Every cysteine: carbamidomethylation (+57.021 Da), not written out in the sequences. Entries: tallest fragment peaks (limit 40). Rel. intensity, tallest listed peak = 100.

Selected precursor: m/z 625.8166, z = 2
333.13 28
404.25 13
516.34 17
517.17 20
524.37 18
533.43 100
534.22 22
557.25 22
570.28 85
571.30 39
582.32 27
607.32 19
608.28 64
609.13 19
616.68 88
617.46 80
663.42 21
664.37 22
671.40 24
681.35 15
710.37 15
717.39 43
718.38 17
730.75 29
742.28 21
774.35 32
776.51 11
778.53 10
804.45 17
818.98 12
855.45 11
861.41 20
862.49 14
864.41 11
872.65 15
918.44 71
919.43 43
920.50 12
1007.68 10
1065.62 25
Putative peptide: NAFGGSFPAQVR (secure, 99%)
Calculated monoisotopic mass: 1249.6204 Da | Precursor mass error: -1.4 ppm | Share of listed intensity explained: 53% | Observed mass: 1249.619 Da | Stretches of unproven order: N1-A2, P8-R12
Marked peaks:
570.28  y5
717.39  y6 +F
804.45  y7 +S
861.41  y8 +G
918.44  y9 +G
1065.62  y10 +F
533.43  y10^2
333.13  b3 +NAF
681.35  b7
517.17  b6-NH3
616.68  parent-H2O^2
571.30  y5 13C
718.38  y6 13C
862.49  y8 13C
919.43  y9 13C

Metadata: Sample from Arabidopsis thaliana. Protease used: trypsin. Instrument used: LTQ Orbitrap Velos. Low-resolution MS/MS; allow 0.5 m/z on fragment masses.